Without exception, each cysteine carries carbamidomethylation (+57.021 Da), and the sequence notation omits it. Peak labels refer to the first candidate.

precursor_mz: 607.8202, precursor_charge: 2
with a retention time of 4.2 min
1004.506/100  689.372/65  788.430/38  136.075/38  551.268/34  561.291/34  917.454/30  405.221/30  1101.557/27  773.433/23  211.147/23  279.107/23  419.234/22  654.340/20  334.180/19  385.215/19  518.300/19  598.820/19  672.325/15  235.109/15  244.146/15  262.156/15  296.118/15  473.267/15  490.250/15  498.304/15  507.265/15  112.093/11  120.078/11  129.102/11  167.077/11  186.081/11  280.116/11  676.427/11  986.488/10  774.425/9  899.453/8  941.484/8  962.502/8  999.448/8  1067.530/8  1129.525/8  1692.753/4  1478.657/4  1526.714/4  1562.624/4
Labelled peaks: 561.291 y_5 | 788.430 y_7 | 917.454 y_8 | 1004.506 y_9 | 1101.557 y_10 | 211.147 b_2 | 654.340 b_6 | 672.325 y_6-NH3 | 899.453 y_8-H2O | 986.488 y_9-H2O | 598.820 p-H2O²⁺
Peptide: LPSEVQAVESR
Est. probability: 99%
Formula: C51H87N15O19
Monoisotopic mass: 1213.6303 Da
Matched intensity: 37%
Residues the ladder does not order: V5-Q6, A7-R11

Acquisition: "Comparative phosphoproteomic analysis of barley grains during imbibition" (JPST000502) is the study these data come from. The sample: organism: Hordeum vulgare; strain: Golden Promise; material: embryo; extract: phosphopeptide enrichment (HAMMOC, titania). The proteins had been digested by trypsin. Recorded on TripleTOF 5600.